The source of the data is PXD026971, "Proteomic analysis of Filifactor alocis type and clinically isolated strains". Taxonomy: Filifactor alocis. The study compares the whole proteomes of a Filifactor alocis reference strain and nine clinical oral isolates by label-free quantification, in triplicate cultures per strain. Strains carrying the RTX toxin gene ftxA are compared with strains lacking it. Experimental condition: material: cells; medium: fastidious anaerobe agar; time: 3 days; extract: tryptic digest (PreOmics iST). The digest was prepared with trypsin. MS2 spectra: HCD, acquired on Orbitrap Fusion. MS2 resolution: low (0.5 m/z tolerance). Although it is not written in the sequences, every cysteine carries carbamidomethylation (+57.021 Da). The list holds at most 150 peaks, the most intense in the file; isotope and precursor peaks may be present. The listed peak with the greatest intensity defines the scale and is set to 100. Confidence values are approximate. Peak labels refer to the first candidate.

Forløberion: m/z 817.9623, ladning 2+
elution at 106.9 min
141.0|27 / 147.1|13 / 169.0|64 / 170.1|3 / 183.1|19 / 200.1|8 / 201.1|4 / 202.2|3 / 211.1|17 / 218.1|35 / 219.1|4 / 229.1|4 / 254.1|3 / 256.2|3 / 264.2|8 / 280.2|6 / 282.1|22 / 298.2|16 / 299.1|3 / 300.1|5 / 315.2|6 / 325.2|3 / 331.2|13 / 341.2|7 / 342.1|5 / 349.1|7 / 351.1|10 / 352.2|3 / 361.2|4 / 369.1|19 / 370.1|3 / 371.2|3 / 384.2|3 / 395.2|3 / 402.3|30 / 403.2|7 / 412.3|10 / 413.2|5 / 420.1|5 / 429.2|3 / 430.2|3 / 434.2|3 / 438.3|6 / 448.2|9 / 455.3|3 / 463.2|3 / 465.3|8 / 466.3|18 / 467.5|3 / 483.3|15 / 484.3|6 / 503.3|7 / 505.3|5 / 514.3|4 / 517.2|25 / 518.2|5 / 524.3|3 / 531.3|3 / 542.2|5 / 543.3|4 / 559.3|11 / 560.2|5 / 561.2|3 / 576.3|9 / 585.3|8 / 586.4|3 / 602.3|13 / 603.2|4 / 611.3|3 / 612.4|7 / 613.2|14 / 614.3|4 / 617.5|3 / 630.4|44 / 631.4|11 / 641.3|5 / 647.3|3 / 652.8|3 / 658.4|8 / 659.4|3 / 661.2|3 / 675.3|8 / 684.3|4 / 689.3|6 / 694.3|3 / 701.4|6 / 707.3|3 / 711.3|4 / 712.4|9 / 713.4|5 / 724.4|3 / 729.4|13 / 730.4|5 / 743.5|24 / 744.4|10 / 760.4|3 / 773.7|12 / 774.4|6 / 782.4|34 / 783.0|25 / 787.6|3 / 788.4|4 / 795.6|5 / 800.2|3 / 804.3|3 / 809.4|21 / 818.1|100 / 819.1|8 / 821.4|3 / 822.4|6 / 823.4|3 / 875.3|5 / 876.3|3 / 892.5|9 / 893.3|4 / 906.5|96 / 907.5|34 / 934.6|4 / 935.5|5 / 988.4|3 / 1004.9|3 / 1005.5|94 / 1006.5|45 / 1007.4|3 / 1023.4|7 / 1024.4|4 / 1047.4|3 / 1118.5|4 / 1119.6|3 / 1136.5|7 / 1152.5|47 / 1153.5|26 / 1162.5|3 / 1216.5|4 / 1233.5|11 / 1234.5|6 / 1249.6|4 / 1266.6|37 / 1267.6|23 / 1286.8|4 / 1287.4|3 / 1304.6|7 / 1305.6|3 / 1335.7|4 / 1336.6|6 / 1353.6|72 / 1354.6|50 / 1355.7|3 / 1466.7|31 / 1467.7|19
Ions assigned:
y1 +K: 147.1
y2 +A: 218.1
y3 +I: 331.2
y4 +A: 402.3
y5 +D: 517.2
y6 +L: 630.4
y7 +L: 743.5
y8 +Y: 906.5
y10 +FV: 1152.5
y11 +N: 1266.6
y12 +S: 1353.6
y13 +L: 1466.7
y14(2+) +P: 782.4
b2 +AP: 169.0
b3 +L: 282.1
b4 +S: 369.1
b5 +N: 483.3
b7 +FV: 729.4
b8 +Y: 892.5
b10 +LL: 1118.5
b11 +D: 1233.5
b12 +A: 1304.6
y2-H2O: 200.1
y4-H2O: 384.2
y12-H2O: 1335.7
b3-H2O: 264.2
b4-H2O: 351.1
b5-H2O: 465.3
b5-NH3: 466.3
b6-NH3: 613.2
b7-H2O: 711.3
b7-NH3: 712.4
b8-NH3: 875.3
b11-NH3: 1216.5
a2: 141.0
a3: 254.1
a4: 341.2
a6: 602.3
a7: 701.4
y9 or b9: 1005.5
b4+i: 370.1
y4+i: 403.2
b5-NH3+i: 467.5
b5+i: 484.3
y5+i: 518.2
b6-NH3+i: 614.3
y6+i: 631.4
b7-NH3+i: 713.4
b7+i: 730.4
y7+i: 744.4
b8-NH3+i: 876.3
b8+i: 893.3
y8+i: 907.5
b10+i: 1119.6
y10+i: 1153.5
b11+i: 1234.5
y11+i: 1267.6
b12+i: 1305.6
y12+i: 1354.6
y13+i: 1467.7
First choice: APLSNFVYLLDAIAK (confidence 99%)
Formula: C78H123N17O21 | Explained intensity: 65% | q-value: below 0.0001 | Source protein: Large ribosomal subunit protein uL10 (rplJ, D6GQ78) | Species: Filifactor alocis | Measured neutral mass: 1633.910 Da | Residues the ladder does not order: F6-V7